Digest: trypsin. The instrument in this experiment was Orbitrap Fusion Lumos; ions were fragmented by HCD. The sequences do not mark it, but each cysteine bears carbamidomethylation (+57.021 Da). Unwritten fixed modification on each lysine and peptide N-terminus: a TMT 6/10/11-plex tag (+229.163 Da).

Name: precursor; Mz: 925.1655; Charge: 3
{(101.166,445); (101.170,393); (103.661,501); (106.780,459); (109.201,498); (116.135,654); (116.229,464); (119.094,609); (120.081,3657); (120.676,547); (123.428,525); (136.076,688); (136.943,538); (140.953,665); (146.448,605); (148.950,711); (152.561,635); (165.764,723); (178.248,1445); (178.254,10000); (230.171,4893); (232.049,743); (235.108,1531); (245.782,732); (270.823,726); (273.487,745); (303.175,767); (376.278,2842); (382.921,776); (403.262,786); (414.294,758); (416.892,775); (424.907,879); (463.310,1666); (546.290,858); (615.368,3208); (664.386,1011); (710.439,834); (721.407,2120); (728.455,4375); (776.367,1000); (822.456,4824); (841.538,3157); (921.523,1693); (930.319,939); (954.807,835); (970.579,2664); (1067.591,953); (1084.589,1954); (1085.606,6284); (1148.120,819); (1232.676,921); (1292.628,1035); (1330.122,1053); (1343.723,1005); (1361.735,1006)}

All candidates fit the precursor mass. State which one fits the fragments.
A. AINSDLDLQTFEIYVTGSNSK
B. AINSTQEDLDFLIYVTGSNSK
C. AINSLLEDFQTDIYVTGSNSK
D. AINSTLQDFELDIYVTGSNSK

C; AINSLLEDFQTDIYVTGSNSK. Matched b and y ions: 9 for A, 9 for B, 14 for C and 9 for D.

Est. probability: 0.99
Interpreted peaks:
  376.278 y1 +K
  463.310 y2 +S
  664.386 y4 +SN
  721.407 y5 +G
  822.456 y6 +T
  921.523 y7 +V
  1084.589 y8 +Y
  414.294 b2 +AI
  615.368 b4 +NS
  728.455 b5 +L
  841.538 b6 +L
  970.579 b7 +E
  1085.606 b8 +D
  1232.676 b9 +F
  710.439 b5-H2O
  1067.591 b8-H2O
  120.081 F immonium
  136.076 Y immonium
  230.171 intact tag